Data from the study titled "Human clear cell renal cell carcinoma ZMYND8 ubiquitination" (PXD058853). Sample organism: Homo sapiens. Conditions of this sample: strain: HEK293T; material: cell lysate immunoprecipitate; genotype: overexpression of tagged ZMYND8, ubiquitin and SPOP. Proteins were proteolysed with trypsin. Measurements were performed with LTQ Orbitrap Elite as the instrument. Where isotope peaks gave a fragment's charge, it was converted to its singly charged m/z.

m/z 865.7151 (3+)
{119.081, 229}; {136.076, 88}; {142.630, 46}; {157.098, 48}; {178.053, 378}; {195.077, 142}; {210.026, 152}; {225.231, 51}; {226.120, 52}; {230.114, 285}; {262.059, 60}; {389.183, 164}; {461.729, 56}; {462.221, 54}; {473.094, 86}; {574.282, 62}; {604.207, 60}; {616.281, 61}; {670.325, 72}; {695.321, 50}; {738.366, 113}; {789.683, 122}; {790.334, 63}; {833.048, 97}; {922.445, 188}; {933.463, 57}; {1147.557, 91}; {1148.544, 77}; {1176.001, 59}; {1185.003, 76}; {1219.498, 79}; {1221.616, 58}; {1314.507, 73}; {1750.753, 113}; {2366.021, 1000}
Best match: TQPSMVSNPGSC(cam)SDPQPSPEMKPH (confidence 60%)
Observed mass: 2594.123 Da
Fragment assignments:
y22 2366.02
b2 230.11
y8 922.45
internal EMK 389.18
y6 738.37
y16 1750.75
y10 1147.56
internal PSPEMK 670.33
y14-NH3(2+) 790.33
y10(2+) 574.28
internal PGSC(cam)SD 604.21
y8(2+) 461.73
internal QP 226.12